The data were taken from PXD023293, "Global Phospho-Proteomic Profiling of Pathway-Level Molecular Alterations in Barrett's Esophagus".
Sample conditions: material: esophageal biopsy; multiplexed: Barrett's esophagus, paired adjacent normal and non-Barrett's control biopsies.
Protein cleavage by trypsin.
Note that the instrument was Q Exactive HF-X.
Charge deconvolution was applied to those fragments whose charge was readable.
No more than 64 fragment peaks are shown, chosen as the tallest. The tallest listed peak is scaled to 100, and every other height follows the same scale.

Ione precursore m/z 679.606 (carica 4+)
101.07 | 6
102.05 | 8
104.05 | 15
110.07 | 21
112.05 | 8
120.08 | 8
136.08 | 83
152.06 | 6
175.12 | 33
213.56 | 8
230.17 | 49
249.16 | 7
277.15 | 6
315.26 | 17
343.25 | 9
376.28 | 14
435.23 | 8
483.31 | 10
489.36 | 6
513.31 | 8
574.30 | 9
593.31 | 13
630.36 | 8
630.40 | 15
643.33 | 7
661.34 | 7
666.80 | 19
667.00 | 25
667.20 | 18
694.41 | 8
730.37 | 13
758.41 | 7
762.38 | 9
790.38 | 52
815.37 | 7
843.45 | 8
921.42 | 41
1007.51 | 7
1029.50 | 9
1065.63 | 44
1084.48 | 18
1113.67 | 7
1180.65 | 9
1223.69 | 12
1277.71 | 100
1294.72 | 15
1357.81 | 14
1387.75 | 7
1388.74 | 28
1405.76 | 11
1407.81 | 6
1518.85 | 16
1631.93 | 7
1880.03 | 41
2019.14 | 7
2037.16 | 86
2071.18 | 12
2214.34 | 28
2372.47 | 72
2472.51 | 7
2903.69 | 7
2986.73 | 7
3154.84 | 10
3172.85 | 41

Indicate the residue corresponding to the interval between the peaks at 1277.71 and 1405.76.
A gap of 128.05 fits glutamine (Q), residue mass 128.06.

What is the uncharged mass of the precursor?
With 1.00728 as the proton mass, (m/z − 1.00728) × 4 = 2714.395 Da.

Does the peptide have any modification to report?
Yes. On the peptide: a TMT 6/10/11-plex tag on the N-terminus and a TMT 6/10/11-plex tag on K17.

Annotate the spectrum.
175.12 y1 | 435.23 y3 | 1065.63 y7 | 1180.65 y8 | 1277.71 y9 | 1405.76 y10 | 1518.85 y11 | 1631.93 y12 | 574.30 b4 | 661.34 b5 | 790.38 b6 | 921.42 b7 | 1084.48 b8 | 630.36 y9-H2O²⁺ | 1387.75 y10-H2O | 1388.74 y10-NH3 | 643.33 b5-H2O | 762.38 a6 | 249.16 internal YL-CO | 277.15 internal YL | 101.07 imm. Q | 102.05 imm. E | 104.05 imm. M | 136.08 imm. Y | 230.17 intact tag

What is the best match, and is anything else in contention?
[TMT6plex]-GGETSEMYLIQPDSSVK[TMT6plex]PYR
Confidence: 99%

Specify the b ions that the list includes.
b4, b5, b6, b7 and b8.